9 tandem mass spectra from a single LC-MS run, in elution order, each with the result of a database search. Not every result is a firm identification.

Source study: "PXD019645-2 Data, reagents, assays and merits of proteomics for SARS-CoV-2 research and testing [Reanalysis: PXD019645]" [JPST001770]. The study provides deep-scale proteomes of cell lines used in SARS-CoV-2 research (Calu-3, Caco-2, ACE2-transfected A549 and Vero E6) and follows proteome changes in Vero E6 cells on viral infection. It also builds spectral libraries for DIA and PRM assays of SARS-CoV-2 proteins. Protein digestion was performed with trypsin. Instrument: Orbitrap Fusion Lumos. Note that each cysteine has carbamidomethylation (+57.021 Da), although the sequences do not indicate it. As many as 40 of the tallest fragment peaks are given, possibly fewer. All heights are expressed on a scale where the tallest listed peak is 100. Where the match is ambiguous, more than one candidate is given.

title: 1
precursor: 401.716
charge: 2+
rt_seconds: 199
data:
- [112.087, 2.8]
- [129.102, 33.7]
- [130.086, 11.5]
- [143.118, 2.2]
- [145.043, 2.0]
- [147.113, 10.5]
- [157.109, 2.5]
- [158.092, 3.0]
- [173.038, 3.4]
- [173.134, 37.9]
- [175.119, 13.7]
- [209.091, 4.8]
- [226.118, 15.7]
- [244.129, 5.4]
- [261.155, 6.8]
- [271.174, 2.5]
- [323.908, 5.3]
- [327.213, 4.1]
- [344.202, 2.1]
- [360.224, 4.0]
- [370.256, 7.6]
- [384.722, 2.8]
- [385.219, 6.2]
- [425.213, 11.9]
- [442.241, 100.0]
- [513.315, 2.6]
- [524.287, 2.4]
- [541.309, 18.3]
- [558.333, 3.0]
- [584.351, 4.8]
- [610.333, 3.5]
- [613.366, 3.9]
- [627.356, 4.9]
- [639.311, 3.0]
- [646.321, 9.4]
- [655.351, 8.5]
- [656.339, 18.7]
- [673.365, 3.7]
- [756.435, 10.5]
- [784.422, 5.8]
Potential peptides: no reliable match
Observed mass: 801.417 Da

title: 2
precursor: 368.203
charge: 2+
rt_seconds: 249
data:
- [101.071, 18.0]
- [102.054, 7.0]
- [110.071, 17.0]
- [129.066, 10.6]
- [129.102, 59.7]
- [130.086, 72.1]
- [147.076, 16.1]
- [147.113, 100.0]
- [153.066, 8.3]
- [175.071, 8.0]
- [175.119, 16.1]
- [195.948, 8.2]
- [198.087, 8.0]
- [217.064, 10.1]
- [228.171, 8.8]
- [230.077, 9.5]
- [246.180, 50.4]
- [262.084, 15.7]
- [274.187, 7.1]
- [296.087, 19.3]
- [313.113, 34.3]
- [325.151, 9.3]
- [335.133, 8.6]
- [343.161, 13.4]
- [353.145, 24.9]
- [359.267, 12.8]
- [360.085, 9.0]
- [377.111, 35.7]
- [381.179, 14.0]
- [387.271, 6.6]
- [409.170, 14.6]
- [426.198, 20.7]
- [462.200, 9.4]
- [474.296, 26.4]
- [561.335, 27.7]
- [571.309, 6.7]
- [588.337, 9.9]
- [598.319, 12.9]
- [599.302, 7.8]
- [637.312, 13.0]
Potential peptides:
- SSSSLVR [0.60]
- SSSVTVR [0.10]
- SSSSIVR [0.10]
Observed mass: 734.391 Da
Explained peaks for the leading candidate: y1 175.12, y2 274.19, y3 387.27, y5 561.34, b2 175.07, a2 147.08

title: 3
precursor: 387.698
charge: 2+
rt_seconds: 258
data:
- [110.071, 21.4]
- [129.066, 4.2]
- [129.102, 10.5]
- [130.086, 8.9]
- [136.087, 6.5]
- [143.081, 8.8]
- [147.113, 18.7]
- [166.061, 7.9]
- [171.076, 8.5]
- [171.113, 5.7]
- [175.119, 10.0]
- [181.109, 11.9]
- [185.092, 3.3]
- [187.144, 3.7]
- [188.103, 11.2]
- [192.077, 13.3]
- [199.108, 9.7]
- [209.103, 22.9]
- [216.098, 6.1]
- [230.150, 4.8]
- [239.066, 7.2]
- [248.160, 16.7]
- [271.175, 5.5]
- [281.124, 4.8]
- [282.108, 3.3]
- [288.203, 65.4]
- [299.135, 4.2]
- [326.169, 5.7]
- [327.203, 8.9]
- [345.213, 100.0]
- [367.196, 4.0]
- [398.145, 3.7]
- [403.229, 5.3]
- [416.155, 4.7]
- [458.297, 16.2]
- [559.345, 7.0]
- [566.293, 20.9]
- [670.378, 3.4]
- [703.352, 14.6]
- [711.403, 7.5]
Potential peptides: no reliable match
Observed mass: 773.381 Da

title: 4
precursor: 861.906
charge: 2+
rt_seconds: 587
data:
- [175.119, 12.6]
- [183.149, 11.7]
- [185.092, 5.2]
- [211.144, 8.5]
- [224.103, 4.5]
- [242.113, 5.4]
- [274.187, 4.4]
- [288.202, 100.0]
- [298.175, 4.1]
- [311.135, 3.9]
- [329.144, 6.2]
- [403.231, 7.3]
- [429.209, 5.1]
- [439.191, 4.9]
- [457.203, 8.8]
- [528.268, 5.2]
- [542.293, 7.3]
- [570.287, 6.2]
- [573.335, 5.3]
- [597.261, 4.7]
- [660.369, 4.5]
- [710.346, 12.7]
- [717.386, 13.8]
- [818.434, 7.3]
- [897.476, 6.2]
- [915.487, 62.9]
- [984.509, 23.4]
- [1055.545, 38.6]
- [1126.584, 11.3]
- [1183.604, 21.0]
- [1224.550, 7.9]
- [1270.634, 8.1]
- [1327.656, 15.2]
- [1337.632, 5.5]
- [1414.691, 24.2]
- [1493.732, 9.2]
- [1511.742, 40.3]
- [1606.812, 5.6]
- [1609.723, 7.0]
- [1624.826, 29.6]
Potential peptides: no peptide assigned
Observed mass: 1721.797 Da

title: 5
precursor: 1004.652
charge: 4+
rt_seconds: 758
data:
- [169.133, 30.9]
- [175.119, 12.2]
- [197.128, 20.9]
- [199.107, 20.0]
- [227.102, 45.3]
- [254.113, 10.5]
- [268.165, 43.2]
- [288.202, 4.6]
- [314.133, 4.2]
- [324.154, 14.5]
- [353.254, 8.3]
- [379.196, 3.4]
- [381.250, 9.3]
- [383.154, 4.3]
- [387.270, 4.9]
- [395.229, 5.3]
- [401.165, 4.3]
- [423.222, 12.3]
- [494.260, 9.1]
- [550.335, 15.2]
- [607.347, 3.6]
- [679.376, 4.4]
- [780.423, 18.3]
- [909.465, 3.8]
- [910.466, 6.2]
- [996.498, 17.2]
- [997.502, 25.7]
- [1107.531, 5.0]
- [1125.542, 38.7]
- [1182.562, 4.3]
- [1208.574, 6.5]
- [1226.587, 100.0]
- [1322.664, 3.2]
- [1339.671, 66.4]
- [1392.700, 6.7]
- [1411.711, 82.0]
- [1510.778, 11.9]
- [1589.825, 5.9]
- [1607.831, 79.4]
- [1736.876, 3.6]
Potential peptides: not identified
Observed mass: 4014.579 Da

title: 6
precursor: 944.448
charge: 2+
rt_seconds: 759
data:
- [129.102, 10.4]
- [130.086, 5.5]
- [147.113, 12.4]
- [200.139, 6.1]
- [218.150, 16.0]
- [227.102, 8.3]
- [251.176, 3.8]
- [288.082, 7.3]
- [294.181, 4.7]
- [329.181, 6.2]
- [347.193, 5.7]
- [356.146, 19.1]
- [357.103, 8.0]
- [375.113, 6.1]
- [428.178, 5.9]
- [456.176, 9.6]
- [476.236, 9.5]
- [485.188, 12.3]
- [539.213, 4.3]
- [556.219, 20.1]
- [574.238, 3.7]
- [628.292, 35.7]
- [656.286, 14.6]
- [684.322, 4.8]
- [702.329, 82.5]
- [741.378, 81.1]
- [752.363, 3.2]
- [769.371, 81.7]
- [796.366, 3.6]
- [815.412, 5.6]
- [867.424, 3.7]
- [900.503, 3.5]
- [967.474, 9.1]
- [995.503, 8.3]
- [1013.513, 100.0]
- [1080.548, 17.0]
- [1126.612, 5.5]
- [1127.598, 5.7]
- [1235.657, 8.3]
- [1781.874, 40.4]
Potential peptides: not identified
Observed mass: 1886.881 Da

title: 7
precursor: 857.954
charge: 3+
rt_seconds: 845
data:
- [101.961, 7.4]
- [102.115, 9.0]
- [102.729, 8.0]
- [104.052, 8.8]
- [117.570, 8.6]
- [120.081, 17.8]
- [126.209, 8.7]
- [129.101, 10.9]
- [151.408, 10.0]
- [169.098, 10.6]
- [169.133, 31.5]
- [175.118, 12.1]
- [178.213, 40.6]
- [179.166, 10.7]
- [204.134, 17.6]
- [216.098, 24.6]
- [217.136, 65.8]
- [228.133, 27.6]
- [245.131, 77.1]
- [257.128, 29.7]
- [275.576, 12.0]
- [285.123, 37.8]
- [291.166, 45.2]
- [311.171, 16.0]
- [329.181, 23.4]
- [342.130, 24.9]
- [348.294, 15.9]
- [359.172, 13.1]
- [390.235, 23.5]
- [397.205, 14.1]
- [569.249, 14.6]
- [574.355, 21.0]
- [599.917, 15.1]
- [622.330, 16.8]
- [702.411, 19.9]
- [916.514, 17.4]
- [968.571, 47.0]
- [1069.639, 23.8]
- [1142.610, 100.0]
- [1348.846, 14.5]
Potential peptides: not identified
Observed mass: 2570.840 Da

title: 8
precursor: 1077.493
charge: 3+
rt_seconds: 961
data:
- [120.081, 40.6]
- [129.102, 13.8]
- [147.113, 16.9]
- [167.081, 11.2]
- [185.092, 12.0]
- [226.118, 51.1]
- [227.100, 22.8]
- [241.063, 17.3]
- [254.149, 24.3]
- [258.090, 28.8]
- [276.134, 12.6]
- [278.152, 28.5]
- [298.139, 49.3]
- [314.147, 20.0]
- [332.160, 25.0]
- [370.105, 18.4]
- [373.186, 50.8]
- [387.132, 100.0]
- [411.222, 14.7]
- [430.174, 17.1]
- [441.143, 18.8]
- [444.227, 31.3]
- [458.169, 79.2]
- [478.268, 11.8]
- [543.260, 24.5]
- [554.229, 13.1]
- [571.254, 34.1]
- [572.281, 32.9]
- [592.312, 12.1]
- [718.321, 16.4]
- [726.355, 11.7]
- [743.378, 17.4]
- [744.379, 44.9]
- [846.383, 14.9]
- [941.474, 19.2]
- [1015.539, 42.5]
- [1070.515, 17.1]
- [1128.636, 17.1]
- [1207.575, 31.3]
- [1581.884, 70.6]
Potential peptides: unassigned
Observed mass: 3229.457 Da

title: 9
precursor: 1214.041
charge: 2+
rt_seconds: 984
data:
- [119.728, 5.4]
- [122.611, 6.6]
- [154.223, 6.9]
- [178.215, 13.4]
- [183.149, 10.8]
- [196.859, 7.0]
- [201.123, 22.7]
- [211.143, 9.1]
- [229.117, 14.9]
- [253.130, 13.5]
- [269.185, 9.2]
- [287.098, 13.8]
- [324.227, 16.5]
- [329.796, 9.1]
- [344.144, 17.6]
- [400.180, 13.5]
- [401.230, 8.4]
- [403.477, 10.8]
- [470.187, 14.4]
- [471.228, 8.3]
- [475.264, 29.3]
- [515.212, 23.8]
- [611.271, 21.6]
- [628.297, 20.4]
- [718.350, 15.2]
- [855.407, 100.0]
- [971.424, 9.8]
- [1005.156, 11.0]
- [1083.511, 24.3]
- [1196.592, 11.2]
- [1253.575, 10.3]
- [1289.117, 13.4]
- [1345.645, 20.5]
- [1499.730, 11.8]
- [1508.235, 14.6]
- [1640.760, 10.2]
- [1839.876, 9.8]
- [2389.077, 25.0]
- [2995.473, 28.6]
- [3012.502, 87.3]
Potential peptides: unassigned
Observed mass: 2426.067 Da